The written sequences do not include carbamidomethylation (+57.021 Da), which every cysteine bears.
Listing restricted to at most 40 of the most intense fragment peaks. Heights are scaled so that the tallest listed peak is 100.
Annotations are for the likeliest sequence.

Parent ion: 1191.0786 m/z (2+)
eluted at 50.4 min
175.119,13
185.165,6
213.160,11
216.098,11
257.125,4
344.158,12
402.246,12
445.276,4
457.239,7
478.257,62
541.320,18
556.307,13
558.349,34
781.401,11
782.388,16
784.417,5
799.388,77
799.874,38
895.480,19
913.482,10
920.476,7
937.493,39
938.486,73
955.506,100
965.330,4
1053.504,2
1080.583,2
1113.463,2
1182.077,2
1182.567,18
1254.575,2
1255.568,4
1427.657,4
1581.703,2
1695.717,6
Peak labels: y1 175.119 | a2 185.165 | b2 213.160 | internal SQ 216.098 | internal QQ 257.125 | internal SQQ 344.158 | y3 402.246 | internal LSQQ 457.239 | y4-NH3 541.320 | b5 556.307 | y4 558.349 | b7 784.417 | y8-H2O 937.493 | y8-NH3 938.486 | y8 955.506 | y9-NH3 1053.504 | precursor-H2O(2+) 1182.077 | precursor-NH3(2+) 1182.567 | y11-NH3 1254.575 | y14-NH3 1695.717
Putative peptide: VLSQQIDYYSNDPNADRINR
How sure: fairly confident
Mods: none
Molecular formula: C101H157N31O36
Monoisotopic mass: 2380.1408 Da
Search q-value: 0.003
Protein's organism: Arabidopsis thaliana
Order not shown by the fragments: V1-L2, S3-Q5, I6-D7, Y8-D12, P13-D16, I18-N19

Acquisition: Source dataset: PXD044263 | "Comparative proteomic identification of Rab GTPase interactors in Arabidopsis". Organism of origin: Arabidopsis thaliana. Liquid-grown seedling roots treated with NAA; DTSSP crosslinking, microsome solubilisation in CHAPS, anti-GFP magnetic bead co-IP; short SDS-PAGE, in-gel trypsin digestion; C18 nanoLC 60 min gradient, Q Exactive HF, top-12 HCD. Sample details: strain: Col-0; material: roots; treatment: naphthyl acetic acid; dose: 5 µM; time: 3 days after treatment (17 days growth); medium: 0.3x Murashige and Skoog, 1% sucrose, liquid; extract: anti-GFP co-immunoprecipitation of crosslinked microsomes. Digestion was done with trypsin.